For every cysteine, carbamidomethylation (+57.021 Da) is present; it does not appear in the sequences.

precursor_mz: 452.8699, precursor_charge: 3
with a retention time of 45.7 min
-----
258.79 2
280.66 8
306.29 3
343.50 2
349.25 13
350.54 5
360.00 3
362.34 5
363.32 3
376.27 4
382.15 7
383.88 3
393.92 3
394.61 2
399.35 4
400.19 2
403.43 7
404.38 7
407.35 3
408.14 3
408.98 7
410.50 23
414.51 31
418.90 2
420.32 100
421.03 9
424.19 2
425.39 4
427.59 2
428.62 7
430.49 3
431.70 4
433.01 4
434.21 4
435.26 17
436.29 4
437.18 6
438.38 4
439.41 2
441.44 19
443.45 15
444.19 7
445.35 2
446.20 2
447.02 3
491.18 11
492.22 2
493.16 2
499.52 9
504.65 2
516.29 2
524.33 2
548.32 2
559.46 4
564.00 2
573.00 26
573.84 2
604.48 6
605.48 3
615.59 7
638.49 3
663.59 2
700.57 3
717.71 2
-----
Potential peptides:
* DPFRDS(ph)PLSSR | very strong, 98%
Modifications: phosphorylation on S6; Formula: C54H86N17O22P; Precursor mass error: +0.6 ppm; Bond coverage: 5 of 10; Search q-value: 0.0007; Taxon: Mus musculus; Observed mass: 1355.588 Da; Residues whose order the peaks leave open: F3-R4, D5-S6, P7-L8, S9-R11
Fragment ions: 420.32: parent-H3PO4+++, 414.51: y10+++, 573.00: y9++, 349.25: y3, 421.03: y7++, 499.52: y8++ or b9-H3PO4++, 559.46: y5

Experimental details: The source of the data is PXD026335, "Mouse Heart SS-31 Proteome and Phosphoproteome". Sample source (organism): Mus musculus. Recorded for this sample: material: heart; extract: phosphopeptide enrichment (Fe-IMAC); method: LTQ Orbitrap Velos, CID ion trap MS/MS. Proteolysis: trypsin. These are CID spectra. Expect fragment mass errors of up to 0.5 m/z.